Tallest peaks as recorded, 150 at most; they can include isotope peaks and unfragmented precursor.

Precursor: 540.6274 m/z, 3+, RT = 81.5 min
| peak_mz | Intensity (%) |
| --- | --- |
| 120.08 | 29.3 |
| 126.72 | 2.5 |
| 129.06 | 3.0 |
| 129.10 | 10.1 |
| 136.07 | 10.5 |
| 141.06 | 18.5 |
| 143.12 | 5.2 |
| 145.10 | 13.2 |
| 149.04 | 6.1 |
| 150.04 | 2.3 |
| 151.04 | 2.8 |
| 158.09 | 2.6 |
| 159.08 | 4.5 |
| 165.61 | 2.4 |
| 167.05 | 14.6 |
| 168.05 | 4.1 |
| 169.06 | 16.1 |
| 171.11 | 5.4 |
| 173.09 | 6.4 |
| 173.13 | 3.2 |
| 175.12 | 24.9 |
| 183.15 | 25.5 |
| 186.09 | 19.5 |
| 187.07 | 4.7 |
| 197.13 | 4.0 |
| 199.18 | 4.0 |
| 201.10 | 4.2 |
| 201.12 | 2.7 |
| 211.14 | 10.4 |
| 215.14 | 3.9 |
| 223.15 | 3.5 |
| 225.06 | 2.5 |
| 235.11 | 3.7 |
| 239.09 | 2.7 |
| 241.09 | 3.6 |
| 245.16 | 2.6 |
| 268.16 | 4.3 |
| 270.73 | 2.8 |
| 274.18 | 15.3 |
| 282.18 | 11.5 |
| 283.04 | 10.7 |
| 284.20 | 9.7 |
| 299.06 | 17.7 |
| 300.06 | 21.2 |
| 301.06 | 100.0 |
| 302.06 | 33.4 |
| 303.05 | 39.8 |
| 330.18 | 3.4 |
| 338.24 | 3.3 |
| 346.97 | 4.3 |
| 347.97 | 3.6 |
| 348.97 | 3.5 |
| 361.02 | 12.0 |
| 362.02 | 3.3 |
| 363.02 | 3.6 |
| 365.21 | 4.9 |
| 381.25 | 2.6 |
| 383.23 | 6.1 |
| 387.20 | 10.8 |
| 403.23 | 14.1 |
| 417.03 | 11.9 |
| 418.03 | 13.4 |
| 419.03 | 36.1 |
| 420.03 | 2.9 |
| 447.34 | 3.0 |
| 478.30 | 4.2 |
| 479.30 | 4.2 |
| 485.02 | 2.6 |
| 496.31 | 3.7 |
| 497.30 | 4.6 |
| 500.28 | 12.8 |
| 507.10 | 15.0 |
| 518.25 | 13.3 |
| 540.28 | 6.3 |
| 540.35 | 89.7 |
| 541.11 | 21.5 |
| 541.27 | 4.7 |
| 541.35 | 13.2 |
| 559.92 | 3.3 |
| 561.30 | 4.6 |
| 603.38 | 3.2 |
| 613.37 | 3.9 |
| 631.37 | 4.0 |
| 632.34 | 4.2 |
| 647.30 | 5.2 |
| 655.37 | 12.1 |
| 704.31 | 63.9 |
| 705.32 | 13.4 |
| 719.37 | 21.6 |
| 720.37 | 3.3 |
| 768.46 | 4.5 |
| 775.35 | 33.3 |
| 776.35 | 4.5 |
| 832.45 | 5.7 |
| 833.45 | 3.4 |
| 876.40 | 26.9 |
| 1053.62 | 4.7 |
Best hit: LGLISFLTAGEDEVR
Conf.: 0.99
Other possibilities: none
Mass error: +2.3 ppm | Explained intensity: 25% | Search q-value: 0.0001 | Stretches of unproven order: L1-G2, I4-F6
What each peak is:
120.08: immonium F
143.12: a2+
158.09: y1-NH3+
171.11: b2+
175.12: y1+
274.18: y2+
284.20: b3+
403.23: y3+
518.25: y4+
603.38: a6+
613.37: b6-H2O+
631.37: b6+
647.30: y5+
704.31: y6+
705.32: y6+ iso1
775.35: y7+
776.35: y7+ iso1
876.40: y8+

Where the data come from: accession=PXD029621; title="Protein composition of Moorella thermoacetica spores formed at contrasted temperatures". Sample organism: Moorella thermoacetica ATCC 39073. Sample details: strain: ATCC 39073; material: spores; treatment: sporulation at 55 °C; medium: meat liver agar; extract: total spore protein extract. Peptides were produced with trypsin as the protease. Recorded with HCD fragmentation (instrument: Exactive Plus).